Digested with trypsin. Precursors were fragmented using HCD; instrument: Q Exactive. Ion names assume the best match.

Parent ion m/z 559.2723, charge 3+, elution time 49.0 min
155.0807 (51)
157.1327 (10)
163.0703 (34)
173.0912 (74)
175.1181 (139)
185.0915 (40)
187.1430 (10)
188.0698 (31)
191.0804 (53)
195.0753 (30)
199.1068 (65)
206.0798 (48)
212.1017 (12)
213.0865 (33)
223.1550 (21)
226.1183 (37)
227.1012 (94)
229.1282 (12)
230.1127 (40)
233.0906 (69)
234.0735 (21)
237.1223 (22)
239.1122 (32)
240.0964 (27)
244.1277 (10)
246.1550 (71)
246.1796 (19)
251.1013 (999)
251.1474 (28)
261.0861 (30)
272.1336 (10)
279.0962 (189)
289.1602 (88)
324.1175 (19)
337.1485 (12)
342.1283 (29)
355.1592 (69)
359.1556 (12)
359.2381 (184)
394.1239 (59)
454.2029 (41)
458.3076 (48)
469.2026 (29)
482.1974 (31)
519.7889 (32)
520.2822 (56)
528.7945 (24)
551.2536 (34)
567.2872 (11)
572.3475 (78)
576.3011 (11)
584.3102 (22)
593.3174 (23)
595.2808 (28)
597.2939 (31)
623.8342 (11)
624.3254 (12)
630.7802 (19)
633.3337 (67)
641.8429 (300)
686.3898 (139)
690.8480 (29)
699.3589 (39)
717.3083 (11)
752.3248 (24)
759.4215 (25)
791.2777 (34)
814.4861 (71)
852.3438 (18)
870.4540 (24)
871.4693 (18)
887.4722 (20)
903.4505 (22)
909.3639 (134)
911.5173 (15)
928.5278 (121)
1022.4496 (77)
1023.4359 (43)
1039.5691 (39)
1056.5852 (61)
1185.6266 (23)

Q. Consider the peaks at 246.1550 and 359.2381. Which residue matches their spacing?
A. The peaks are 113.0831 apart, matching leucine or isoleucine (L/I) with residue mass 113.0841.

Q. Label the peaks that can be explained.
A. 175.12: y1, 185.09: int(DP-28), 199.11: int(PE-28), 213.09: int(DP), 227.10: int(PE), 229.13: y2-17, 246.16: y2, 251.10: a2, 261.09: b2-18, 279.10: b2, 324.12: int(DPE-18), 337.15: int(PEQ-18), 342.13: int(DPE), 355.16: int(PEQ), 359.24: y3, 394.12: b3, 458.31: y4, 469.20: int(PEQN), 520.28: y9-17(2+), 528.79: y9(2+), 572.35: y5, 584.31: y10-18(2+), 593.32: y10(2+), 597.29: int(PEQNK), 633.33: y11-17(2+), 641.84: y11(2+), 686.39: y6, 690.85: y12-17(2+), 699.36: y12(2+), 814.49: y7, 928.53: y8, 1056.59: y9, 1185.63: y10

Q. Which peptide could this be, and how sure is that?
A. DYDPEQNKNNVLAR 99%

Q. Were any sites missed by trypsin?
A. missed=1; after K8.

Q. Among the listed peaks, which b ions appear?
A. b2 and b3.